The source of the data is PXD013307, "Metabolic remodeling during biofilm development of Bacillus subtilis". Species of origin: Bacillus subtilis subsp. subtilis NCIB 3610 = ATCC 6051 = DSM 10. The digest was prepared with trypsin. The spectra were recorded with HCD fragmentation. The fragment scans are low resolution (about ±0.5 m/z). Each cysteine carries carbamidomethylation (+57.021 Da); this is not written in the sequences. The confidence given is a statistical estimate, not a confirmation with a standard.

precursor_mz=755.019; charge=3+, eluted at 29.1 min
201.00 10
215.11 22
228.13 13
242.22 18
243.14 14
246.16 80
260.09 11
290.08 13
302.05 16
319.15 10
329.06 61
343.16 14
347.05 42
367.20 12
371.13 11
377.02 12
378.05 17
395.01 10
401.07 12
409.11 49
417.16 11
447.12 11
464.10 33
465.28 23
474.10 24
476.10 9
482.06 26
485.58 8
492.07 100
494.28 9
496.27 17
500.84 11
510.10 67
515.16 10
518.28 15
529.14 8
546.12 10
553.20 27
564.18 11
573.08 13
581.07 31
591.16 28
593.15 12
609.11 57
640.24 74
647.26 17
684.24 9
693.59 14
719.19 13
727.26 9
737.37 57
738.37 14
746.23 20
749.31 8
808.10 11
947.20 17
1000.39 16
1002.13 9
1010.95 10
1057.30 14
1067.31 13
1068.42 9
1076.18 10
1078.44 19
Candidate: LEQYDRDHQSNMVETLER
How sure: almost certain, 99%
Alternatives: n/a
Mods: none
Elemental formula: C93H147N29O35S
Share of listed intensity explained: 16%
Bonds covered: 10 of 17
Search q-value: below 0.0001
From protein: DNA-binding transcriptional activator AdeR (adeR, P71073)
Taxon: Bacillus subtilis
Precursor neutral mass: 2262.035 Da
Fragment matches:
- a2, 215.11
- y6, 746.23
- y9, 1078.44
- y5, 647.26
- y15^2, 947.20
- y8^2, 496.27
- y4, 518.28
- a3, 343.16
- b8, 1057.30
- b9^2, 593.15
- b3, 371.13
- y3, 417.16
- y13^2, 808.10
- y16^2, 1010.95
- prec-H2O^3, 749.31
- b8^2, 529.14